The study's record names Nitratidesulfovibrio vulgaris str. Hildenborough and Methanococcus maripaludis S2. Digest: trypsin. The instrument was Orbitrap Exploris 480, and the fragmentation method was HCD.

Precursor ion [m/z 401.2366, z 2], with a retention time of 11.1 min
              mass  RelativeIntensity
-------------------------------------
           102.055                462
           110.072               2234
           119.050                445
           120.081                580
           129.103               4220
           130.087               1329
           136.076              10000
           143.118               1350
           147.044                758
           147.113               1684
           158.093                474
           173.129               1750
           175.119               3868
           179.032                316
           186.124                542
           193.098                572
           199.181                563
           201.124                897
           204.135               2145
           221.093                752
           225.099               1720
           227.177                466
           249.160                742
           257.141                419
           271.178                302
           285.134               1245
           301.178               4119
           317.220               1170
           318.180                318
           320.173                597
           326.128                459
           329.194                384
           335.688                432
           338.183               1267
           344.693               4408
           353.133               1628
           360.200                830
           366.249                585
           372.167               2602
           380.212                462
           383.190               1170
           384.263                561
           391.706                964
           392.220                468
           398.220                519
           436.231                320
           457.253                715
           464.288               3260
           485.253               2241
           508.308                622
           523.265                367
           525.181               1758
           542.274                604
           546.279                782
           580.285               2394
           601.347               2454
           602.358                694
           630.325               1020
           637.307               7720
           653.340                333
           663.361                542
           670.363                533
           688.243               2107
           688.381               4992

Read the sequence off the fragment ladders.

Charge 2+ and m/z 401.2366 put the neutral mass of the precursor at 800.459 Da.

The y ladder begins at 19.018 (water plus a proton) and is read from the C-terminus:
y1 147.113: +128.095 = K
y2 204.135: +57.022 = G
y3 317.220: +113.085 = L/I
y4 464.288: +147.068 = F
y5 601.347: +137.059 = H
y6 688.381: +87.034 = S
Between the last y ion and the whole peptide (MH+): 113.08 = L/I

b series read N-terminus first; origin at a proton (1.007):
b2 201.124: +200.117 = a mass that would fit L/I + S, or T + V
b3 338.183: +137.059 = H
b4 485.253: +147.070 = F
(MH+ - H2O) less the final b ion: 298.20 = residues not identified by this step

ISHFIGK, calculated mass 800.454 Da, is the peptide that was matched. Note that the steps do not separate L from I.

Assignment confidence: high, 99%
Assignments: 110.072: imm. H, 120.081: imm. F, 129.103: y1-H2O, 130.087: y1-NH3, 147.113: y1, 173.129: a2, 186.124: y2-H2O, 201.124: b2, 204.135: y2, 301.178: y5++, 317.220: y3, 318.180: int FIG, 320.173: b3-H2O, 335.688: y6-H2O++, 338.183: b3, 344.693: y6++, 372.167: int SHF, 398.220: int HFI, 464.288: y4, 485.253: b4, 601.347: y5, 670.363: y6-H2O, 688.381: y6
Probable co-eluting peptide: YGGSNFR (2+, m/z 400.69): 175.119: y1, 221.093: b2, 436.231: y3, 523.265: y4, 580.285: y5, 637.307: y6